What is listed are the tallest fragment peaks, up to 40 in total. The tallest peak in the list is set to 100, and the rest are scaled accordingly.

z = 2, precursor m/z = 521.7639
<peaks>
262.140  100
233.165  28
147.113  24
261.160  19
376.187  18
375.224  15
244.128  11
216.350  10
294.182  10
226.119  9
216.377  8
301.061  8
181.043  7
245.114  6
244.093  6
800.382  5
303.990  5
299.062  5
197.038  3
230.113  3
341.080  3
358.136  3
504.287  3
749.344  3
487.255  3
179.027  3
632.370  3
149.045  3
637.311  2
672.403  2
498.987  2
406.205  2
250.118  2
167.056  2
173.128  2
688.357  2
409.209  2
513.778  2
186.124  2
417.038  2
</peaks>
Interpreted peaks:
147.11  y1
226.12  b3-NH3
294.18  y2
406.21  b4
409.21  y3
504.29  y4-H2O
637.31  y5
749.34  b7
800.38  y6
Interpretation: GGKYDLDFK
Posterior probability: 0.99
Modifications: none | Elemental formula: C48H71N11O15 | Monoisotopic mass: 1041.5131 Da | Precursor mass error: +0.1 ppm | Intensity explained: 18% | Protein match: phosphopyruvate hydratase (eno1a, Q6IQP5) | Position in protein: 254-262 | Taxon: Danio rerio

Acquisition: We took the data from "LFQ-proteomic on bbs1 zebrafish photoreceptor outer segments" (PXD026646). The sample comes from Danio rerio. Sample conditions: material: photoreceptor outer segments (retina); genotype: bbs1 knockout; time: adult, 5 months; extract: sucrose gradient enriched outer segments. Digestion enzyme: trypsin. Spectra were recorded on Q Exactive HF using HCD fragmentation.